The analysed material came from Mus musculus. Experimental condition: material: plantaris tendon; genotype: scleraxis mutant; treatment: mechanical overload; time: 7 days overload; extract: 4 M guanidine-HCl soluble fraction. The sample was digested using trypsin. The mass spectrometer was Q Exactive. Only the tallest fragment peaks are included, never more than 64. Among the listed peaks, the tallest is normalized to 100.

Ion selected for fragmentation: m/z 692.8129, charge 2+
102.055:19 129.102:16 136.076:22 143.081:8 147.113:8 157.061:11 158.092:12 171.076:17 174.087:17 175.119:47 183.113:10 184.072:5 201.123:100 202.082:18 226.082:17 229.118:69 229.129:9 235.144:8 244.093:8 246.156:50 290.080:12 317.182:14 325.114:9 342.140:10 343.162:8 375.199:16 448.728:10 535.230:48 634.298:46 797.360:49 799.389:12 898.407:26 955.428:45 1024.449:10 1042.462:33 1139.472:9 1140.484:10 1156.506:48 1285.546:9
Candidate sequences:
#1 VENSGTYVC[+57.0215]EAR: 0.99
Molecular formula: C56H89N17O22S
Calculated monoisotopic mass: 1383.6089 Da
Error: +1.7 ppm
Bonds covered: 11 of 11
Taxon: Mus musculus
Order not fixed by the main ion series: none
What each peak is: y1 = 175.119; y2 = 246.156; y3 = 375.199; y4 = 535.230; y5 = 634.298; y6 = 797.360; y7 = 898.407; y8 = 955.428; y9 = 1042.462; y10 = 1156.506; y11 = 1285.546; b2 = 229.118; b3 = 343.162; b10 = 1139.472; y1-NH3 = 158.092; y2-NH3 = 229.129; y9-H2O = 1024.449; a2 = 201.123; int NS-CO = 174.087; int NS-H2O = 184.072; int NS = 202.082; int EN-H2O = 226.082; int EN = 244.093; int C[+57.0215]E = 290.080; imm(E) = 102.055; imm(Y) = 136.076; b10 isotope = 1140.484